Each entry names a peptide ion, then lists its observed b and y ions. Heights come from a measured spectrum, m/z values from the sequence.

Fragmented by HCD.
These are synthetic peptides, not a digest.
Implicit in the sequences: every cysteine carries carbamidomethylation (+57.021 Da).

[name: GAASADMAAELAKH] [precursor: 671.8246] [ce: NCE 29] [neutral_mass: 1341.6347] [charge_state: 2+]
# mz;RA (%);ion
129.066;20.0;b2
156.077;100.0;y1
200.103;26.0;b3
284.172;17.0;y2
287.135;25.0;b4
355.209;15.0;y3
358.172;4.0;b5
468.293;16.0;y4
473.199;8.0;b6
493.242;7.0;y9²⁺
528.761;11.0;y10²⁺
572.277;33.0;y11²⁺
597.336;17.0;y5
607.795;35.0;y12²⁺
668.373;30.0;y6
739.410;37.0;y7
870.450;18.0;y8
985.477;48.0;y9
988.440;5.0;b11
1056.514;30.0;y10
1143.546;23.0;y11
1187.573;4.0;b13
1214.583;6.0;y12

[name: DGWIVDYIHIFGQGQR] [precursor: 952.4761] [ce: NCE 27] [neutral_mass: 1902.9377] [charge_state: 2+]
# mz;RA (%);ion
175.119;9.0;y1
359.135;60.0;b3
360.199;9.0;y3
471.749;4.0;y8²⁺
472.219;36.0;b4
488.258;3.0;y4
545.279;31.0;y5
571.287;11.0;b5
609.823;9.0;y10²⁺
667.336;17.0;y11²⁺
686.314;12.0;b6
692.347;62.0;y6
716.870;33.0;y12²⁺
773.412;34.0;y13²⁺
805.432;41.0;y7
849.378;23.0;b7
866.452;17.0;y14²⁺
894.963;49.0;y15²⁺
942.490;100.0;y8
962.462;13.0;b8
1055.574;37.0;y9
1099.521;25.0;b9
1212.605;29.0;b10
1218.638;32.0;y10
1333.665;55.0;y11
1359.673;17.0;b11
1432.733;50.0;y12
1544.753;8.0;b13
1545.817;4.0;y13
1729.833;3.0;b15

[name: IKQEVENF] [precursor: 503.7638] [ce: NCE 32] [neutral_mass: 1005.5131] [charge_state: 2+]
# mz;RA (%);ion
166.086;100.0;y1
242.186;25.0;b2
280.129;30.0;y2
299.682;2.0;b5²⁺
364.203;4.0;b6²⁺
370.245;17.0;b3
409.172;5.0;y3
499.287;24.0;b4
508.240;3.0;y4
598.356;26.0;b5
727.398;25.0;b6
841.441;28.0;b7
893.436;22.0;y7

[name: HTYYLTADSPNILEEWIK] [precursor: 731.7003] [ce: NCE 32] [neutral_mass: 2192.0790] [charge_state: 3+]
# mz;RA (%);ion
147.113;30.0;y1
239.114;36.0;b2
260.197;21.0;y2
339.666;2.0;b5²⁺
390.190;13.0;b6²⁺
402.177;15.0;b3
425.708;1.0;b7²⁺
446.276;29.0;y3
483.222;2.0;b8²⁺
526.738;4.0;b9²⁺
565.241;57.0;b4
571.316;48.0;y9²⁺
575.319;30.0;y4
614.832;3.0;y10²⁺
632.286;4.0;b11²⁺
672.346;2.0;y11²⁺
678.325;73.0;b5
688.828;8.0;b12²⁺
704.361;66.0;y5
779.372;27.0;b6
817.445;100.0;y6
850.409;15.0;b7
930.529;34.0;y7
965.436;39.0;b8
967.452;4.0;b16²⁺
1044.572;33.0;y8
1052.468;35.0;b9
1141.625;46.0;y9
1228.657;8.0;y10
1263.564;21.0;b11
1343.684;9.0;y11
1376.648;3.0;b12
1414.721;3.0;y12